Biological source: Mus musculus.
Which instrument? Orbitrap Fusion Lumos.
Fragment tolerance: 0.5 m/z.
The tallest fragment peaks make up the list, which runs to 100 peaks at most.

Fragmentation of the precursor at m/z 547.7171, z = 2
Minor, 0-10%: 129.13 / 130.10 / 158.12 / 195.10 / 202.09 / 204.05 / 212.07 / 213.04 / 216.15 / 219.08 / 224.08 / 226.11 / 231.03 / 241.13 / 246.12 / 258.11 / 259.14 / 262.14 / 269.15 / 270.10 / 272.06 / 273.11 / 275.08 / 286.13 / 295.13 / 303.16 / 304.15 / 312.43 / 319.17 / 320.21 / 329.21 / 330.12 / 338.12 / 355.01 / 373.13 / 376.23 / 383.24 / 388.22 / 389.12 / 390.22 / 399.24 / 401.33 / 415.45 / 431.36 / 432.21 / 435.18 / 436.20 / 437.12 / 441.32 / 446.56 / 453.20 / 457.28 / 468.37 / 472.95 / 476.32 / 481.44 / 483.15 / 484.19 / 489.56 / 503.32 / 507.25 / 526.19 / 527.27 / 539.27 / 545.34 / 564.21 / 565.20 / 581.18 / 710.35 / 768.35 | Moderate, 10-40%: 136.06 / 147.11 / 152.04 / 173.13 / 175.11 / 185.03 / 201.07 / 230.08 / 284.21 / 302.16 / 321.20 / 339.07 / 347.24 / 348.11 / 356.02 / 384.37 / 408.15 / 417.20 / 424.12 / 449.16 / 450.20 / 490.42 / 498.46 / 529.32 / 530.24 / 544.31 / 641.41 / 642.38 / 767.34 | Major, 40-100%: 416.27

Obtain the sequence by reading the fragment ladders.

The precursor ion at m/z 547.7171 carries charge 2+, so its neutral mass is 1093.420 Da.

y ions in order from the C-terminus, measured from water plus a proton (19.018):
y1 175.11: +156.09 = R
y2 262.14: +87.03 = S
y3 319.17: +57.03 = G
y4 416.27: +97.10 = P
y5 544.31: +128.04 = K/Q
y6 641.41: +97.10 = P
Step from the final y ion to the whole peptide (MH+): 453.02 = a gap, left open

These singly charged ions give only part of the sequence: {453.02}P(K/Q)PGSR.

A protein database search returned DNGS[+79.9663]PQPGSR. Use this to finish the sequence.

- DNGS[+79.9663]: calculated 453.090, observed 453.02
Calculated mass 1093.419 Da; observed 1093.420 Da.

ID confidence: very strong
Peak annotations: {"y1-NH3": 158.12, "y1": 175.11, "b2-H2O": 212.07, "b2": 230.08, "a3": 259.14, "y2": 262.14, "b3-H2O": 269.15, "y3-NH3": 302.16, "y3": 319.17, "y6 2+": 321.20, "y8-H3PO4 2+": 384.37, "y4-NH3": 399.24, "y4": 416.27, "y4 isotope": 417.20, "b4-H2O": 436.20, "b5-H3PO4": 453.20, "y9 2+": 490.42, "y5-NH3": 527.27, "y5": 544.31, "y5 isotope": 545.34, "b6-H3PO4": 581.18, "y6": 641.41, "y6 isotope": 642.38, "y7-H3PO4": 710.35, "y8-H3PO4": 767.34, "y8-H3PO4 isotope": 768.35}